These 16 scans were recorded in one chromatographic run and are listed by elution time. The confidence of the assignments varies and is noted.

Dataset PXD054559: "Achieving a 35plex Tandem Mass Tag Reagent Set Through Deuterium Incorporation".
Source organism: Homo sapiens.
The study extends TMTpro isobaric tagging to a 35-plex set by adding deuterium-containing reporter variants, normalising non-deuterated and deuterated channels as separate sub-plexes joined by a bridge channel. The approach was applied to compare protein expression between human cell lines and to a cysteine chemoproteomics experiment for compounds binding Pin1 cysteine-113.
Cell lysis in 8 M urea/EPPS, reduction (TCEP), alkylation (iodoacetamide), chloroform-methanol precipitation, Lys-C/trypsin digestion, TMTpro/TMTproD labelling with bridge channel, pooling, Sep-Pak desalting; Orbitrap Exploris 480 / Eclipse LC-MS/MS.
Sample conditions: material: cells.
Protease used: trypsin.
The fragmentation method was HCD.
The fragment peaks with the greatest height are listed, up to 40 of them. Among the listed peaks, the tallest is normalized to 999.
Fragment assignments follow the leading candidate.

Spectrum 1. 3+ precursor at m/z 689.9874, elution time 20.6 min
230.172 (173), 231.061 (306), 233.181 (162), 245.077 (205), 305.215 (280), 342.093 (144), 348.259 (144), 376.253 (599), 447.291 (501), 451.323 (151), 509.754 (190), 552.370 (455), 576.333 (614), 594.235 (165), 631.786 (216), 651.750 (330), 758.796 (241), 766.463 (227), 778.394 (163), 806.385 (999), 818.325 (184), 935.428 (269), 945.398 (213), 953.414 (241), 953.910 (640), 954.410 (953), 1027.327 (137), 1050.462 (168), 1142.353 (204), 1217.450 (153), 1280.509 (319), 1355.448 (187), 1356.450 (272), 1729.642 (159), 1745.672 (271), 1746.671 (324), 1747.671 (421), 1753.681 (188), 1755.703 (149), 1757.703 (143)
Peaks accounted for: y1 (451.323), y2 (552.370), y4 (766.463), y6²⁺ (509.754), y8²⁺ (631.786), b1 (376.253), b2 (447.291), b3 (576.333), b5 (806.385), b6 (935.428), b7 (1050.462), a1 (348.259), a5 (778.394), whole tag (305.215)
Putative peptide: [TMTpro]-AAEDDEDDDVDTK[TMTpro] + a sodium ion in place of a proton (+21.982 Da) (site open) (90%)

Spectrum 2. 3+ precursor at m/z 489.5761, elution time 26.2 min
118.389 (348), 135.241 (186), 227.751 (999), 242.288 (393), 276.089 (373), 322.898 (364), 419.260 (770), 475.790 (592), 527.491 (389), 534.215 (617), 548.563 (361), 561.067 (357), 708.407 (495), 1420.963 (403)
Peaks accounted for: y4 (534.215), b1 (419.260)
Putative peptide: [TMTpro]-NLDDGIDDER isolated at M+1 (50%)

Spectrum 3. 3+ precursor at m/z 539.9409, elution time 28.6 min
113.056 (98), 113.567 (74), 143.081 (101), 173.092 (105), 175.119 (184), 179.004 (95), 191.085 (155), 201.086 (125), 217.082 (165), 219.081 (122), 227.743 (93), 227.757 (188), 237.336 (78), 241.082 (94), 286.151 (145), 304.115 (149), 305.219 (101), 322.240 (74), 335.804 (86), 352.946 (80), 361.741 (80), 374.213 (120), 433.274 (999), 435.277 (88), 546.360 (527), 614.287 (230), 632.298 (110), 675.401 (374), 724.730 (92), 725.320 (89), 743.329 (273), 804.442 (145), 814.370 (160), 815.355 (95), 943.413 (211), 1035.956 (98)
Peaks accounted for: y1 (175.119), y3 (374.213), y5 (632.298), y6 (743.329), y7 (814.370), y8 (943.413), b1 (433.274), b2 (546.360), b3 (675.401), b4 (804.442), y2-NH3 (286.151), y5-H2O (614.287), y6-H2O (725.320), internal-EA-CO (173.092), internal-EA (201.086), internal-E[Dehydrated]E (241.082)
Putative peptide: [TMTpro]-QLEEAE[Dehydrated]EEAQR (50%) / [TMTpro]-QLEEAEE[Dehydrated]EAQR (20%) / [TMTpro]-QLEEAEEE[Dehydrated]AQR (20%)
The fragments leave the site open.

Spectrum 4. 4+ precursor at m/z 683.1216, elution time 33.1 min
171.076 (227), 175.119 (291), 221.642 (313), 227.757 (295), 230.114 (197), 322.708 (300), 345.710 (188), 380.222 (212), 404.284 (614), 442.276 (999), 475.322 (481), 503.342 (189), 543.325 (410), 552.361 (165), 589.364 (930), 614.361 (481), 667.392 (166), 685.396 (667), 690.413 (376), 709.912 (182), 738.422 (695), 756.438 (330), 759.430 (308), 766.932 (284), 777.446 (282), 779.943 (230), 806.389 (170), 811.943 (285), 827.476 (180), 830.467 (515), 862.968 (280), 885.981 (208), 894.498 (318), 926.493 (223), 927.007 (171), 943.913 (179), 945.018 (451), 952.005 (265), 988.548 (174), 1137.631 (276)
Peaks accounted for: y1 (175.119), y4 (442.276), y4²⁺ (221.642), y5 (543.325), y6 (614.361), y7 (685.396), y8 (756.438), y9 (827.476), y13 (1137.631), y15²⁺ (709.912), y16²⁺ (738.422), y17²⁺ (811.943), y19²⁺ (926.493), b1 (404.284), b2 (475.322), b3 (589.364), b4 (690.413), b5 (777.446), b16²⁺ (952.005), y7-H2O (667.392), y17-CH4SO²⁺ (779.943), y19-CH4SO²⁺ (894.498), b5-H2O (759.430), b7-H2O (988.548), internal-TQ (230.114)
Putative peptide: [TMTpro]-VANTSTQTM[Oxidation]GPR[Dimethyl]PAAAAAAATPAVR (85%)

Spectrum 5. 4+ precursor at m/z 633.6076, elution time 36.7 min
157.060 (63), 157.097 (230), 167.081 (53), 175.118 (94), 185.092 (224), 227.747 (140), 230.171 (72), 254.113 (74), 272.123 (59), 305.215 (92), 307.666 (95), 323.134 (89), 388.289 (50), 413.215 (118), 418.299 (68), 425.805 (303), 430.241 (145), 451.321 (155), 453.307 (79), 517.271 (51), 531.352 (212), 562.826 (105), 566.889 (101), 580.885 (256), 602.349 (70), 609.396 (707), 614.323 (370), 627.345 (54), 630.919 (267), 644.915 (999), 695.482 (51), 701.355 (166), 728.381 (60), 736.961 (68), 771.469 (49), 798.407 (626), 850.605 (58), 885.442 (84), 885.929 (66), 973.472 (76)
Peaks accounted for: y1 (175.118), y4 (430.241), y5 (517.271), y6 (614.323), y6²⁺ (307.666), y7 (701.355), y8 (798.407), y9 (885.442), b1 (418.299), b2 (850.605), b2²⁺ (425.805), b5²⁺ (531.352), b6²⁺ (580.885), b7²⁺ (609.396), b8²⁺ (644.915), b10²⁺ (736.961), y4-NH3 (413.215), b11-H2O²⁺ (771.469), internal-GV (157.097), internal-PS-H2O (167.081), internal-PS (185.092), internal-PSS-H2O (254.113), internal-PSS (272.123), whole tag (305.215)
Putative peptide: [TMTpro]-LK[TMTpro]PGGVGAPSSSSPSPSPSAR (99%)

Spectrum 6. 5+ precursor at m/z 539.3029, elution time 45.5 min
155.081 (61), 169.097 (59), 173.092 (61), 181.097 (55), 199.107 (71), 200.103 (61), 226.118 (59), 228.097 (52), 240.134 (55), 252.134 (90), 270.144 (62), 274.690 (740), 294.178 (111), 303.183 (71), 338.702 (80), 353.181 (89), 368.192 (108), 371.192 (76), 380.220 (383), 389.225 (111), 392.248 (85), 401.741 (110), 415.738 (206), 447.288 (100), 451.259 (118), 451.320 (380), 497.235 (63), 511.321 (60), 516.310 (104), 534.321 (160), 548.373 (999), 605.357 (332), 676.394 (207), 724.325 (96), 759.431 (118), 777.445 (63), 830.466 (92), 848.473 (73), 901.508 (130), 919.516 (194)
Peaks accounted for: y1 (451.320), y2 (548.373), y2²⁺ (274.690), b2 (447.288), b3 (534.321), b4 (605.357), b5 (676.394), b6 (777.445), b7 (848.473), b8 (919.516), b3-H2O (516.310), b6-H2O (759.431), b7-H2O (830.466), b8-H2O (901.508), internal-AT-H2O (155.081), internal-AP (169.097), internal-AT (173.092), internal-PT-H2O (181.097), internal-PT (199.107), internal-AQ (200.103), internal-AAP (240.134), internal-APT-H2O (252.134), internal-APT (270.144), internal-PAAQ (368.192), internal-PTAT (371.192), internal-PAAQE (497.235)
Putative peptide: [TMTpro]-AASAATAAPTATPAAQESGTIPK[TMTpro] isolated at M+1 (90%)

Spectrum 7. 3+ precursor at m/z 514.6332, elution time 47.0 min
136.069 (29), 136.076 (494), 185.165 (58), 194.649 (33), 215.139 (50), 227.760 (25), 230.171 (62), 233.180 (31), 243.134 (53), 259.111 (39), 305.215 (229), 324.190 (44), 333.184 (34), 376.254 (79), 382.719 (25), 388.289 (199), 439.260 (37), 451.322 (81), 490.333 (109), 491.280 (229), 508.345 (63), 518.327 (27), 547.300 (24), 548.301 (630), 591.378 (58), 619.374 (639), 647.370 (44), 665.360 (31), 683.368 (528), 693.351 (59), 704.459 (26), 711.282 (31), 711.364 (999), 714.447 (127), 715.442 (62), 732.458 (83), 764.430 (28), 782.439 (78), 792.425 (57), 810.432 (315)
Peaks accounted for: y1 (451.322), y2 (508.345), y3 (619.374), y4 (732.458), b1 (376.254), b2 (491.280), b3 (548.301), b4 (711.364), b5 (810.432), y2-H2O (490.333), y4-H2O (714.447), b4-H2O (693.351), b5-H2O (792.425), a4 (683.368), a5 (782.439), internal-VLE[Dehydrated] (324.190), imm Y (136.076), whole tag (305.215)
Putative peptide: [TMTpro]-ADGYVLE[Dehydrated]GK[TMTpro] (90%)

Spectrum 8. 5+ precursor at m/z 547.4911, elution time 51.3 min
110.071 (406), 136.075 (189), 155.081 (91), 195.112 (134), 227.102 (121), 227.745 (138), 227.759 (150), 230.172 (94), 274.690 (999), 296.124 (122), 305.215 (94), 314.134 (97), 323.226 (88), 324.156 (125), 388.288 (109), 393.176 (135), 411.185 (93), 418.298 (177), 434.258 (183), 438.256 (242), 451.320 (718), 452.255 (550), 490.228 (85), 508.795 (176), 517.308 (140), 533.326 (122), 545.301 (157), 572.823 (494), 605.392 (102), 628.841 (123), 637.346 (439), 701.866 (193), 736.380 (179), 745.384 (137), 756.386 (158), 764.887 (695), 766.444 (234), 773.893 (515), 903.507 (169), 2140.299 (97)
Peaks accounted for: y1 (451.320), y2²⁺ (274.690), y7²⁺ (545.301), b1 (418.298), b4 (766.444), b5 (903.507), b5²⁺ (452.255), b6²⁺ (508.795), b7²⁺ (572.823), b8²⁺ (637.346), b9²⁺ (701.866), b10²⁺ (745.384), b11²⁺ (773.893), b8-NH3²⁺ (628.841), b10-H2O²⁺ (736.380), b11-H2O²⁺ (764.887), internal-GP (155.081), internal-PP (195.112), internal-PE (227.102), internal-PES-H2O (296.124), internal-PES (314.134), internal-PPE (324.156), internal-PPES (411.185), imm H (110.071), imm Y (136.075), whole tag (305.215)
Putative peptide: [TMTpro]-LYQGHLQEESGPPPESMPK[TMTpro] isolated at M+1 (99%)

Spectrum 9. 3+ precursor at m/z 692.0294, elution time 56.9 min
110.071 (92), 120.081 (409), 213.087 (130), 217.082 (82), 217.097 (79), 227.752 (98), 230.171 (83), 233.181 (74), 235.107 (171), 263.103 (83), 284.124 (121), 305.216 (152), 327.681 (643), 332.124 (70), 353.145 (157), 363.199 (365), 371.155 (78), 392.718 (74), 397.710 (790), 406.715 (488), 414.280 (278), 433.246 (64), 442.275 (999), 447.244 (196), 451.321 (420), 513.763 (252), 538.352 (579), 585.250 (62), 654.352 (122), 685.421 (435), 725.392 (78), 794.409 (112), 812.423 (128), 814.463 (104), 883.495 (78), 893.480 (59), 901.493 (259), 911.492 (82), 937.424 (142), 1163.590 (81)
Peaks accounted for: y1 (451.321), y2 (538.352), y3 (685.421), y4 (814.463), y5 (901.493), y7 (1163.590), b1 (442.275), b3 (654.352), b3²⁺ (327.681), b4 (725.392), b4²⁺ (363.199), b5 (812.423), b5²⁺ (406.715), b6 (911.492), b7²⁺ (513.763), b5-H2O (794.409), b5-H2O²⁺ (397.710), b6-H2O (893.480), b6-H2O²⁺ (447.244), a1 (414.280), a6 (883.495), internal-PD (213.087), internal-SE (217.082), internal-FS-H2O (217.097), internal-FS (235.107), internal-N[Deamidated]F (263.103), internal-PDA (284.124), internal-PDAS (371.155), internal-PDASVN[Deamidated] (585.250), imm H (110.071), imm F (120.081), whole tag (305.216)
Putative peptide: [TMTpro]-HPDASVN[Deamidated]FSEFSK[TMTpro] (99%)

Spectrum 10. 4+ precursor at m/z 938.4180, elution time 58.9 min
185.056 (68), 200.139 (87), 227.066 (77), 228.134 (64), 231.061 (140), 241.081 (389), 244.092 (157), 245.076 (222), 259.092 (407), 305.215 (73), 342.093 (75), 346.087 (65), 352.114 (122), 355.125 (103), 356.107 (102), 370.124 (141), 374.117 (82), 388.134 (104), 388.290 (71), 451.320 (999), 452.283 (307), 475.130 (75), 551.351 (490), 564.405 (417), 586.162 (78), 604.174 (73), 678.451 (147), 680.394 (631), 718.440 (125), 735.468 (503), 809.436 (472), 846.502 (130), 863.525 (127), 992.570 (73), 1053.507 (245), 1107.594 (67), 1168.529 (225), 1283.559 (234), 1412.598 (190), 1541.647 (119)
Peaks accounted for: y1 (451.320), y2 (564.405), y3 (678.451), y4 (735.468), y5 (863.525), y6 (992.570), y7 (1107.594), b1 (452.283), b2 (551.351), b3 (680.394), b4 (809.436), b6 (1053.507), b7 (1168.529), b8 (1283.559), b9 (1412.598), b10 (1541.647), y4-NH3 (718.440), y5-NH3 (846.502), internal-NL-CO (200.139), internal-ED-H2O (227.066), internal-NL (228.134), internal-DD (231.061), internal-EE-H2O (241.081), internal-EN (244.092), internal-ED (245.076), internal-EE (259.092), internal-DDD (346.087), internal-EED-H2O (356.107), internal-EEE-H2O (370.124), internal-EED (374.117), internal-EEE (388.134), internal-EDDD (475.130), whole tag (305.215)
Putative peptide: [TMTpro]-FVEEEDDDEEEEEENLDDQDEQGNLK[TMTpro] isolated at M+1 (95%)

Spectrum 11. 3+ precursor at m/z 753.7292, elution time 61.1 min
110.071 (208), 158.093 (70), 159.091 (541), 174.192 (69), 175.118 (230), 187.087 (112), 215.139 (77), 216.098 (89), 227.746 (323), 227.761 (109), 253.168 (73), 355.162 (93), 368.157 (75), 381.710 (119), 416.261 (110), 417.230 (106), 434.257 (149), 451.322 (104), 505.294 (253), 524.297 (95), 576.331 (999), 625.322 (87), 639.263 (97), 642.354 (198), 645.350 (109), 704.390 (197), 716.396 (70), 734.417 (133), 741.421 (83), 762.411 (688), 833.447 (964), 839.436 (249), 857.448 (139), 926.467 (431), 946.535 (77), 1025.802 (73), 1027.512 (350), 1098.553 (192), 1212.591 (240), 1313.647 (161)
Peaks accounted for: y1 (175.118), y3 (416.261), y5 (642.354), y8 (857.448), y9 (926.467), y10 (1027.512), y11 (1098.553), y12 (1212.591), y13 (1313.647), b1 (434.257), b2 (505.294), b3 (576.331), b4 (762.411), b5 (833.447), b6 (946.535), y1-NH3 (158.093), y8-H2O (839.436), a4 (734.417), internal-IT (215.139), internal-TN (216.098), internal-PEQ (355.162), imm W (159.091)
Putative peptide: [TMTpro]-EAAWAITNATS[Dehydrated]GGTPEQIR (45%) / [TMTpro]-EAAWAITNATSGGT[Dehydrated]PEQIR (40%)
The fragments leave the site open.

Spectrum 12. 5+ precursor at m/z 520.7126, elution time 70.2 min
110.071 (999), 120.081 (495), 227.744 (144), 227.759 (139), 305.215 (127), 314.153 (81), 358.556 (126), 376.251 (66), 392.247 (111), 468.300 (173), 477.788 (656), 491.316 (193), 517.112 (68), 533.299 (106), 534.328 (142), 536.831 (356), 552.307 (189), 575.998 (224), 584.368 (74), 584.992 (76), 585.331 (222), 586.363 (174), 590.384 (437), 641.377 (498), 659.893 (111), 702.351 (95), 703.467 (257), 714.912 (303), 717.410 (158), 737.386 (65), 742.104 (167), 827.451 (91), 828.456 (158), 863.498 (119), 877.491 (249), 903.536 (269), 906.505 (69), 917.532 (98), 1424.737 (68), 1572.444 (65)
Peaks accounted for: y5²⁺ (468.300), y6²⁺ (536.831), y7²⁺ (586.363), y8²⁺ (659.893), y9²⁺ (717.410), y16³⁺ (742.104), b1 (376.251), b6²⁺ (477.788), b7²⁺ (534.328), b9²⁺ (641.377), b10²⁺ (714.912), prec-H2O⁵⁺ (517.112), imm H (110.071), imm F (120.081), whole tag (305.215)
Putative peptide: [TMTpro]-APIRPDIVN[Deamidated]FVHTNLRK[TMTpro] (99%)

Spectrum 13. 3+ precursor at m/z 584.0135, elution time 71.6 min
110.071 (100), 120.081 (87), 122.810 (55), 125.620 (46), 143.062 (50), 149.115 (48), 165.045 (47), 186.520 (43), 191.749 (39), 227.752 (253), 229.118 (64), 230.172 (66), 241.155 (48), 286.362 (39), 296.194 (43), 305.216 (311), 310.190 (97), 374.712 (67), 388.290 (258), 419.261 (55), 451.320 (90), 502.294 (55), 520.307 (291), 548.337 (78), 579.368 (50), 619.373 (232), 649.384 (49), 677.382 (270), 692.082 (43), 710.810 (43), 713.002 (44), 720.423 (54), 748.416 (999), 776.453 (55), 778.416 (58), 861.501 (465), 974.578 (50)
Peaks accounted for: y1 (451.320), y2 (548.337), y3 (677.382), y4 (776.453), b1 (419.261), b2 (520.307), b3 (619.373), b4 (748.416), b5 (861.501), b6 (974.578), b2-H2O (502.294), a4 (720.423), internal-VE (229.118), whole tag (305.216)
Putative peptide: [TMTpro]-NTVELLVED[Dehydrated]K[TMTpro] (85%) / [TMTpro]-NTVELLVE[Dehydrated]DK[TMTpro] (5%)
The fragments leave the site open.

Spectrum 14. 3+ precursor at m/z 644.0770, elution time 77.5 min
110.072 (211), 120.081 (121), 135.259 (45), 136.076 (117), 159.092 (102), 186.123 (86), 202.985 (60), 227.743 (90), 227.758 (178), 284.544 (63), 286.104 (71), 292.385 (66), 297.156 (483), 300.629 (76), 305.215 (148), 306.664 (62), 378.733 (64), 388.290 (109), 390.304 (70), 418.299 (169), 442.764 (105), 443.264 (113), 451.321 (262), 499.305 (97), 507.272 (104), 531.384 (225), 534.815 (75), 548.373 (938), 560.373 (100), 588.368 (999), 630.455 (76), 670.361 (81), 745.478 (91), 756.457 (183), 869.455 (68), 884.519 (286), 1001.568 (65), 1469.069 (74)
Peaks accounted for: y1 (451.321), y2 (548.373), b3 (588.368), b5 (756.457), b6 (884.519), a3 (560.373), internal-PAQ (297.156), whole tag (305.215)
Putative peptide: [TMTpro]-SPVPAQIAITVPK[TMTpro] isolated at M+1 (85%)

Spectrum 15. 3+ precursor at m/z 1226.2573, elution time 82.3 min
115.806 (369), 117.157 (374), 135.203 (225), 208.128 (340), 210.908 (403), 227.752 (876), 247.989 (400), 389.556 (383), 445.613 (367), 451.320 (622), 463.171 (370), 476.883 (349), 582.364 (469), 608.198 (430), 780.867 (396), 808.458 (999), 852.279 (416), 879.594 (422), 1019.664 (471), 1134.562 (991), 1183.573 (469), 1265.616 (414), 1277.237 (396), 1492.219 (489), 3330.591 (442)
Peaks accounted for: y1 (451.320), y2 (582.364), y4 (808.458), b7 (1134.562), b12²⁺ (780.867)
Putative peptide: [TMTpro]-AHFIMDDPAGNSYLQNVYAPEDDPEMK[TMTpro] isolated at M+1 (50%) / [TMTpro]-AHFIMDDPAGNSYLQN[Deamidated]VYAPEDDPEMK[TMTpro] (10%)
A deamidated peptide is hard to tell from a heavier isotope of the unmodified one.

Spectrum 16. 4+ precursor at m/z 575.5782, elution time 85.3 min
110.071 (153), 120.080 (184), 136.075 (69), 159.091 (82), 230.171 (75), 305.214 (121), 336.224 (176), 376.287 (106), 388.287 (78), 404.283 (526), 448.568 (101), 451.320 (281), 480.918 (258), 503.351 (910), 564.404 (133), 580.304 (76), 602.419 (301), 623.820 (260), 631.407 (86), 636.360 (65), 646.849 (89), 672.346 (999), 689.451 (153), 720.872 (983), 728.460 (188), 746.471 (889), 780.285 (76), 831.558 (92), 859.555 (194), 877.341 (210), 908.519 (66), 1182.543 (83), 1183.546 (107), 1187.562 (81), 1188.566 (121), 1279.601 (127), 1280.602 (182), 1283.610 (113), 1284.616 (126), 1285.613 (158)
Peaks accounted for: y1 (451.320), y2 (564.404), y7²⁺ (580.304), y8²⁺ (623.820), y9²⁺ (672.346), y10²⁺ (720.872), b1 (404.283), b2 (503.351), b3 (602.419), b4 (689.451), b5 (746.471), b6 (859.555), b5-H2O (728.460), a1 (376.287), a6 (831.558), imm W (159.091), whole tag (305.214)
Putative peptide: [TMTpro]-VVVSGLPPSGSWQDLK[TMTpro] with a sodium ion in place of a proton (+21.982 Da) (unlocalised) (90%)